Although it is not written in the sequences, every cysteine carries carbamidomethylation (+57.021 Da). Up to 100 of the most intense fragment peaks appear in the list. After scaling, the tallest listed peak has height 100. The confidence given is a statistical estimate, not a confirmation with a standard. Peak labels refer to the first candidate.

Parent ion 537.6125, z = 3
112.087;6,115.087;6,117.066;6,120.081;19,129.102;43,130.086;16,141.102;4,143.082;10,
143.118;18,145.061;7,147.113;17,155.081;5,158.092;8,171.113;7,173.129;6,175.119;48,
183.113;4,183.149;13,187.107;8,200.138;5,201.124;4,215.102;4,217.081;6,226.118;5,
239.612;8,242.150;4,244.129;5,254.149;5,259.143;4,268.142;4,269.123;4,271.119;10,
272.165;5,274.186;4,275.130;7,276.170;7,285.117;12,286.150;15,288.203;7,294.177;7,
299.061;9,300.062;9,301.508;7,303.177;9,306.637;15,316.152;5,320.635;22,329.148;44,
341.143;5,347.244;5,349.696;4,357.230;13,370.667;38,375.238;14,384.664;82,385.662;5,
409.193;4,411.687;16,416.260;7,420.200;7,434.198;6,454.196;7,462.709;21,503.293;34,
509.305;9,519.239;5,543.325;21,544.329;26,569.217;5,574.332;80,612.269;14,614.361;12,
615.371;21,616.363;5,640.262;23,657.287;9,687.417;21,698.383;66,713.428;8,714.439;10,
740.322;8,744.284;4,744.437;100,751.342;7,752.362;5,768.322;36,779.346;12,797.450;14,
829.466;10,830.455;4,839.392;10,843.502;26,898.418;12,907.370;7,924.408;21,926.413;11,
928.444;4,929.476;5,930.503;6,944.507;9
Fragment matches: {"y1": 175.119, "y2": 303.177, "y3": 416.260, "y4": 503.293, "y5": 574.332, "y6": 687.417, "y7": 744.437, "y8": 843.502, "b3": 409.193, "b4^2+": 285.117, "b5": 640.262, "b5^2+": 320.635, "b6": 768.322, "b6^2+": 384.664, "b7^2+": 434.198, "b8": 924.408, "b8^2+": 462.709, "y1-NH3": 158.092, "y2-NH3": 286.150, "b8-NH3^2+": 454.196, "a5": 612.269, "a6": 740.322, "GI-CO internal": 143.118, "GI internal": 171.113, "SI-CO internal": 173.129, "SI-H2O internal": 183.113, "SI internal": 201.124, "IQ internal": 242.150, "R-NH3 immonium": 112.087}
Best match: HRDCAQVGIASIQR - 0.99
Modifications: only the fixed ones
Error: +3.1 ppm
Explained intensity: 46%
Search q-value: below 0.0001
Protein match: Bifunctional protein FolD (folD, A0ABY6IAA0)
Taxon: Streptomyces peucetius

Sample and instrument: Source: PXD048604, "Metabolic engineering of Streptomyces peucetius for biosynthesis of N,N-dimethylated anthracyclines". Species: Streptomyces peucetius subsp. caesius. Biomass lysed in SDS buffer, chloroform-methanol precipitation, RapiGest, DTT/iodoacetamide, trypsin digestion, StageTip C18 desalting; nanoLC (HSS T3 C18) on Q Exactive HF, positive DDA, MaxQuant LFQ. Digestion protease: trypsin. MS/MS on Q Exactive HF, fragmentation by HCD.